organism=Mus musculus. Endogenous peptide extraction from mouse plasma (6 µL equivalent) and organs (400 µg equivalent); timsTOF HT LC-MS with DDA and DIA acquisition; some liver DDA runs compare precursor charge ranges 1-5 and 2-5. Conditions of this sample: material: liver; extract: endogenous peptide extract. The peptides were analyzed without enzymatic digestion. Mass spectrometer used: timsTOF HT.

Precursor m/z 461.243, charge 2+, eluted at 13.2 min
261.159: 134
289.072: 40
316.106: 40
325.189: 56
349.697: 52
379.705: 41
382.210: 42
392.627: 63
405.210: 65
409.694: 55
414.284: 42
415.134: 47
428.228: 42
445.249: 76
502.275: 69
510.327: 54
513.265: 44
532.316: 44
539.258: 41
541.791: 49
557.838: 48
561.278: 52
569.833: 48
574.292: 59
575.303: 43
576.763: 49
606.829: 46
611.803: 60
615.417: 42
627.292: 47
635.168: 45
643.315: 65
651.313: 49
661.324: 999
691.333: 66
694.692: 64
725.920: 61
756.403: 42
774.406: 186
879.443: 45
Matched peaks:
  445.249 y_4
  774.406 y_7 +LSE
  261.159 b_2 +FL
  574.292 b_5 +SEP
  661.324 b_6 +S
  643.315 b_6-H2O
Candidate: FLSEPSKN (prob. 0.90)
Elemental formula: C41H64N10O14
Matched intensity: 47%
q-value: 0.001
Protein's organism: Mus musculus
Precursor neutral mass: 920.471 Da